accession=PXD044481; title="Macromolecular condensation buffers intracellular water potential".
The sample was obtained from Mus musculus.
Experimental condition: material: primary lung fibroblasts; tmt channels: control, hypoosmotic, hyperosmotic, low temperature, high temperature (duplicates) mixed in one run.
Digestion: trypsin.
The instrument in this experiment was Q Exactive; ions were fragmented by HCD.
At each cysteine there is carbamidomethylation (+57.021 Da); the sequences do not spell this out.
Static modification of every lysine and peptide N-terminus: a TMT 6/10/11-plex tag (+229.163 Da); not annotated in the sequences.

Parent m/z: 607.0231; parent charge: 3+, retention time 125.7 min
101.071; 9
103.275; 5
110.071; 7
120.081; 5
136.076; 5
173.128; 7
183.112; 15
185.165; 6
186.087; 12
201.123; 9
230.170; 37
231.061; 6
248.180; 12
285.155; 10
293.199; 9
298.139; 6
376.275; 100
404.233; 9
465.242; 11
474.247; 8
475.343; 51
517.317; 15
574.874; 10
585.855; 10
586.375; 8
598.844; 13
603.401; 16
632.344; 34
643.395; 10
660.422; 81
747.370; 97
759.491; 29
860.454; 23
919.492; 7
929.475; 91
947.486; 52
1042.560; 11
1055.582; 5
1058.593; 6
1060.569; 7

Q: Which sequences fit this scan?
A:
1. SSLDDLSIVGQVK (near certain, 99%)

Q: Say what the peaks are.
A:
101.07 imm(Q)
173.13 internal-SL-CO
183.11 internal-SL-H2O
186.09 internal-GQ
201.12 internal-SL
230.17 cleaved tag
231.06 internal-DD
285.16 internal-VGQ
376.28 y1
404.23 b2
475.34 y2
517.32 b3
586.38 y3-NH3
603.40 y3
632.34 b4
643.40 y4-NH3
660.42 y4
747.37 b5
759.49 y5
860.45 b6
919.49 a7
929.48 b7-H2O
947.49 b7
1042.56 b8-H2O
1060.57 b8

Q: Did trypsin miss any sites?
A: None were missed.

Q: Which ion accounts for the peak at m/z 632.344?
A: The annotation at m/z 632.344 is b4, which stands for the first 4 residues (SSLD), charge 1+.